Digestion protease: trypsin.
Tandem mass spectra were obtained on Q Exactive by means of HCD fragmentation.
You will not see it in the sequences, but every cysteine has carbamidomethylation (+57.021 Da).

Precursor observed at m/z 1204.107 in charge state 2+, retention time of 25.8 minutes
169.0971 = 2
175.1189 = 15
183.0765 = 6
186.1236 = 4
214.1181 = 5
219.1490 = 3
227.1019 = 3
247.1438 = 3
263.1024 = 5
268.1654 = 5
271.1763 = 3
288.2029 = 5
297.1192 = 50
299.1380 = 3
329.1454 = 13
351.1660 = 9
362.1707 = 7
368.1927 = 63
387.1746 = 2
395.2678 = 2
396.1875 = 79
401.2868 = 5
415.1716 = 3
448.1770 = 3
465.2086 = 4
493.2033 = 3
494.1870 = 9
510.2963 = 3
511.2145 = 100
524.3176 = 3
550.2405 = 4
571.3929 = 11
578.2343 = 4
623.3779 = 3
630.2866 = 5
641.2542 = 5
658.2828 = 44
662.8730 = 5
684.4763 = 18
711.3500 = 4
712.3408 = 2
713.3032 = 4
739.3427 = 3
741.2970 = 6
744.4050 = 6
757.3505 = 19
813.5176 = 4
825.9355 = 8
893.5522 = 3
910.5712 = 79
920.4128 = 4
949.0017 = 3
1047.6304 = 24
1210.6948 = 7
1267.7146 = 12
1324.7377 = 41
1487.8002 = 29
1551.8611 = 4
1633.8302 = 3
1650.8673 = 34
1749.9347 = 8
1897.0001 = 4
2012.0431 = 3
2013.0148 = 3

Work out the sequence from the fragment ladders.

The precursor sits at m/z 1204.107 with charge 2+, so the neutral mass is 2406.199 Da.

The y ions, taken from the C-terminus, build up from water plus a proton (19.018):
y1 175.1189: +156.1011 = R
y2 288.2029: +113.0840 = L/I
y3 401.2868: +113.0839 = L/I
y5 571.3929: +170.1061 = a gap that fits A + V, or G + L/I (order open)
y6 684.4763: +113.0834 = L/I
y7 813.5176: +129.0413 = E
y8 910.5712: +97.0536 = P
y9 1047.6304: +137.0592 = H
y10 1210.6948: +163.0644 = Y
y11 1267.7146: +57.0198 = G
y12 1324.7377: +57.0231 = G
y13 1487.8002: +163.0625 = Y
y14 1650.8673: +163.0671 = Y
y15 1749.9347: +99.0674 = V
y16 1897.0001: +147.0654 = F
y17 2012.0431: +115.0430 = D
Taking the last y ion from MH+ leaves 395.16 = a gap, left open

b series from the N-terminal end, starting value H+ (1.007):
b? 183.0765: +182.0692 = a gap, left open
b? 297.1192: +114.0427 = N
b? 396.1875: +99.0683 = V
b? 511.2145: +115.0270 = D
b? 658.2828: +147.0683 = F
b? 757.3505: +99.0677 = V
b? 920.4128: +163.0623 = Y

So far the sequence reads [182.0692]NVDFVYYGGYHPEL[170.1061]LLR, with masses in place of the unread parts. L is written for L/I.

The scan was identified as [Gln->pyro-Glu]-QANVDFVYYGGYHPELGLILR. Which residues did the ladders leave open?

Gap 182.0692 -> [Gln->pyro-Glu]-QA (182.069)
Gap 170.1061 -> GL (170.106)
Its calculated mass is 2406.201 Da, and the precursor gives 2406.199.

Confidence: almost certain
Fragment matches: 511.2145 b5 | 910.5712 y8 | 396.1875 b4 | 368.1927 a4 | 297.1192 b3 | 658.2828 b6 | 1324.7377 y12 | 1650.8673 y14 | 1487.8002 y13 | 1047.6304 y9 | 757.3505 b7 | 684.4763 y6 | 175.1189 y1 | 329.1454 internal NVD | 1267.7146 y11 | 571.3929 y5 | 494.1870 b5-17 | 1749.9347 y15 | 825.9355 y14^2+ | 362.1707 internal VDF | 1210.6948 y10 | 744.4050 y13^2+ | 183.0765 b2 | 288.2029 y2 | 214.1181 internal NV | 263.1024 internal DF | 630.2866 a6 | 662.8730 y12^2+ | 641.2542 b6-17 | 401.2868 y3 | 813.5176 y7 | 186.1236 internal NV-28 | 1897.0001 y16 | 920.4128 b8 | 227.1019 internal PE | 893.5522 y8-17 | 271.1763 y2-17 | 949.0017 y16^2+ | 219.1490 internal FV-28 | 2012.0431 y17 | 415.1716 internal GGYH | 247.1438 internal FV | 739.3427 b7-18 | 623.3779 internal PELGLI | 1633.8302 y14-17 | 493.2033 b5-18